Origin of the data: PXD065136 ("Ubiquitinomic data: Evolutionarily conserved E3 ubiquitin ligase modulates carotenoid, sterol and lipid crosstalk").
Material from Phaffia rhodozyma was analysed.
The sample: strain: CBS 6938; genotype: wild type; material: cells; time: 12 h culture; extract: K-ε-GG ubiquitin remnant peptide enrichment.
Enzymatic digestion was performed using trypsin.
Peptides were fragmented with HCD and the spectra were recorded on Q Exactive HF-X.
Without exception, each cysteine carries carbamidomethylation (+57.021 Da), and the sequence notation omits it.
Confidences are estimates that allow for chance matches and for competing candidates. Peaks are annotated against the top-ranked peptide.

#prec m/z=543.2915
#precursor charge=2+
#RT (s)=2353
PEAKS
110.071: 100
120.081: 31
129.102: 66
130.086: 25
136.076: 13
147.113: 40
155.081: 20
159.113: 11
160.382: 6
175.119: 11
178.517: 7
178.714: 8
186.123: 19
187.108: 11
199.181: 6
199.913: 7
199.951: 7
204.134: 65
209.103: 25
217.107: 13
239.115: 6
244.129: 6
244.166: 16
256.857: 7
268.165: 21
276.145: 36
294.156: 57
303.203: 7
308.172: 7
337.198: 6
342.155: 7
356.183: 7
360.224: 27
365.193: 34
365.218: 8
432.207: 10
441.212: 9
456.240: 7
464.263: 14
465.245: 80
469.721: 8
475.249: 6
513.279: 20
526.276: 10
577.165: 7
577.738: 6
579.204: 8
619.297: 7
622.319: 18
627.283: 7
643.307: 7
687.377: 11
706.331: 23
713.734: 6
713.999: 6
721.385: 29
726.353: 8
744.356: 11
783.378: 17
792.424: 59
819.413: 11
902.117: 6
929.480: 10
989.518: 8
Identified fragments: 110.071 [imm H], 120.081 [imm F], 129.102 [a2], 130.086 [y1-NH3], 147.113 [y1], 186.123 [y2-H2O], 187.108 [y2-NH3], 204.134 [y2], 209.103 [int HA], 276.145 [b3-H2O], 294.156 [b3], 303.203 [y3], 308.172 [int VHA], 337.198 [a4], 360.224 [y4], 365.193 [b4], 456.240 [y9-H2O²⁺], 464.263 [b5], 465.245 [y9²⁺], 475.249 [y5], 622.319 [y6], 721.385 [y7], 726.353 [b7], 783.378 [b8], 792.424 [y8], 929.480 [y9]
Best candidate: GVHAVFDGVGK, probability 0.99
Modified residues: none | Calculated monoisotopic mass: 1084.5665 Da | Protein match: Probable quinone oxidoreductase (A0A0F7SNX5)